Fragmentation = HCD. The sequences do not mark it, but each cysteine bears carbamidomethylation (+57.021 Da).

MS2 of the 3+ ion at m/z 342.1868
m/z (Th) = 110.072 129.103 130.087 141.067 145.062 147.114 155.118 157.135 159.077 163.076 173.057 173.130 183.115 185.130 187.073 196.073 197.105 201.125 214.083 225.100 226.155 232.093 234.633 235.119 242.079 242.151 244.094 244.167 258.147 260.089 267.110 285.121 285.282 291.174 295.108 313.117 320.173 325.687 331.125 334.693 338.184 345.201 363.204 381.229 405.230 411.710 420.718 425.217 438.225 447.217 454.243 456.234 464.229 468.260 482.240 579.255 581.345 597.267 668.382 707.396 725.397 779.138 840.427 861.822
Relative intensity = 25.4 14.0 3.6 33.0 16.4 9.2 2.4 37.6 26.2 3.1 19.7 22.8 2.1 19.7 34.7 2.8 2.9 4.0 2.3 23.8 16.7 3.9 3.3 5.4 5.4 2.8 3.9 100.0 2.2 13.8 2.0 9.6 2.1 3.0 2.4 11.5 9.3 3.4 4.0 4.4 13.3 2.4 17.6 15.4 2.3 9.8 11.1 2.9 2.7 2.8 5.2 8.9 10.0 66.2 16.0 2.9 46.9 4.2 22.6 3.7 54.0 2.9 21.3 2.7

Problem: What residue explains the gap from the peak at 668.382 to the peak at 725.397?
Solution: The gap is 57.015, which matches glycine (G), residue mass 57.021.

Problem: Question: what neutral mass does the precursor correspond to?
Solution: 1023.539 Da, which is the difference m/z − 1.00728 multiplied by 3.

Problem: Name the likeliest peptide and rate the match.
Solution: IADGSLSHPK
P(correct): 0.99

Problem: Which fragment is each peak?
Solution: 110.072 [immonium H], 129.103 [y1-H2O], 130.087 [y1-NH3], 145.062 [int GS], 147.114 [y1], 157.135 [a2], 159.077 [int AD-CO], 173.057 [int DG], 173.130 [int SL-CO], 183.115 [int SL-H2O], 185.130 [b2], 187.073 [int AD], 197.105 [int SH-CO], 201.125 [int SL], 225.100 [int SH], 226.155 [y2-H2O], 234.633 [y4²⁺], 235.119 [int HP], 242.079 [int DGS-H2O], 244.094 [int ADG], 244.167 [y2], 258.147 [int GSL], 260.089 [int DGS], 291.174 [y5²⁺], 320.173 [int LSH-H2O], 325.687 [y6-H2O²⁺], 331.125 [int ADGS], 334.693 [y6²⁺], 338.184 [int LSH], 363.204 [y7²⁺], 381.229 [y3], 411.710 [y8-H2O²⁺], 420.718 [y8²⁺], 425.217 [int SLSH], 456.234 [y9²⁺], 468.260 [y4], 581.345 [y5], 668.382 [y6], 707.396 [y7-H2O], 725.397 [y7], 840.427 [y8]

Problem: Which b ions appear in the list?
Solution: b2.

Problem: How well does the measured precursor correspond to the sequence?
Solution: The deviation from the calculated m/z of 342.1856 is +3.6 ppm.